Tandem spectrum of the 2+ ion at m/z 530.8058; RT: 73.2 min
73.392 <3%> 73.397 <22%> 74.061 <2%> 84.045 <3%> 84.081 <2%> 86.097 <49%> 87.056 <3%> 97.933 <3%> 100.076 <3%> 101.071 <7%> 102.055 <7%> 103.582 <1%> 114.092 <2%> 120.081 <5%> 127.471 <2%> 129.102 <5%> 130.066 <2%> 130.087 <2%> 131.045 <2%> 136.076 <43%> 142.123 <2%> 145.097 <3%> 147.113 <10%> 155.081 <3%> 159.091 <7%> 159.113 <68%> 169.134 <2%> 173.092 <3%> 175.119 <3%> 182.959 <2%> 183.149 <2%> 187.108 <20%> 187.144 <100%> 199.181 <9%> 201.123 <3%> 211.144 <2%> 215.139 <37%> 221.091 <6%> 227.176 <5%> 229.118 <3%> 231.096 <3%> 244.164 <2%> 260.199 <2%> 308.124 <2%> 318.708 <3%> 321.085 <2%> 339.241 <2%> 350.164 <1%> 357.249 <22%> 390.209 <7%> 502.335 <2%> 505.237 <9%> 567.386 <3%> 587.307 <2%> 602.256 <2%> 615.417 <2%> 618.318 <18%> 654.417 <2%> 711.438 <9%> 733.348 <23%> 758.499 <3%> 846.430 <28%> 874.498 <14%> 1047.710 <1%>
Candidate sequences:
* SVYGSPIPLK	0.99
Mods: none
Monoisotopic mass: 1059.5964 Da
Matched intensity: 44%
Backbone bonds with an ion: 7 of 9
From protein: Proteasome subunit alpha type (NEMVEDRAFT_v1g235516, A7SIA2)
Observed mass: 1059.597 Da
Annotation:
| m/z | ion |
|---|---|
| 159.11 | a2 |
| 86.10 | Imm-L/I |
| 136.08 | Imm-Y |
| 357.25 | y3 |
| 187.11 | b2 |
| 874.50 | y8 |
| 147.11 | y1 |
| 711.44 | y7 |
| 221.09 | internal YG |
| 129.10 | y1-H2O |
| 567.39 | y5 |
| 318.71 | y6-H2O^2+ |
| 84.08 | Imm-K-NH3 |
| 308.12 | internal YGS |
| 654.42 | y6 |
| 211.14 | internal PI |
| 183.15 | internal PI-CO |
| 339.24 | y3-H2O |
| 260.20 | y2 |
| 130.09 | y1-NH3 |
| 350.16 | b3 |

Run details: Biological source: Nematostella vectensis. The protease here was trypsin. Spectra from Q Exactive, fragmentation method HCD.